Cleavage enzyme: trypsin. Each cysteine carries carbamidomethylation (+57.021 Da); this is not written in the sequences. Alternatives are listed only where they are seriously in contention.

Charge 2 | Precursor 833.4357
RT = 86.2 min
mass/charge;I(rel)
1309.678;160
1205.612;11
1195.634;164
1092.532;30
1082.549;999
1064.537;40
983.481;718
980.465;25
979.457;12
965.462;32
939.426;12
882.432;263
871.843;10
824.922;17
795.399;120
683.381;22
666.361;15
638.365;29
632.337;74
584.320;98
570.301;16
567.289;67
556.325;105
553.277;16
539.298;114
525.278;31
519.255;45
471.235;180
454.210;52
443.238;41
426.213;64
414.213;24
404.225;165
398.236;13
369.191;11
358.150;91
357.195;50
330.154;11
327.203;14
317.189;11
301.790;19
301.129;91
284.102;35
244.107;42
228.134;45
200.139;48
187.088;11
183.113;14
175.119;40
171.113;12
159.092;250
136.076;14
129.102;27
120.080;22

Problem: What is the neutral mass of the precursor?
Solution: 1664.857 Da, which is the difference m/z − 1.00728 multiplied by 2.

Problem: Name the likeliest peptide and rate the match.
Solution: LGWNIVTSYLDSAAR (very high, 99%)

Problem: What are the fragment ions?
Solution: y1 = 175.119 | y3 = 317.189 | y4 = 404.225 | y5 = 519.255 | y6 = 632.337 | y7 = 795.399 | y8 = 882.432 | y9 = 983.481 | y10 = 1082.549 | y11 = 1195.634 | y12 = 1309.678 | b2 = 171.113 | b3 = 357.195 | b4 = 471.235 | b5 = 584.320 | b6 = 683.381 | y9-H2O = 965.462 | y10-H2O = 1064.537 | b4-NH3 = 454.210 | b5-NH3 = 567.289 | b6-NH3 = 666.361 | a4 = 443.238 | a5 = 556.325 | precursor-NH3++ = 824.922 | internal NI-CO = 200.139 | internal NI = 228.134 | internal GW = 244.107 | internal WN = 301.129 | internal NIV = 327.203 | internal GWN = 358.150 | internal WNI = 414.213 | imm Y = 136.076 | imm W = 159.092

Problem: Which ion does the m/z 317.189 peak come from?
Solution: Peak m/z 317.189 -> y3: the last 3 residues (AAR), charge 1+.

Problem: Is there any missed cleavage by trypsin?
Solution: No missed sites.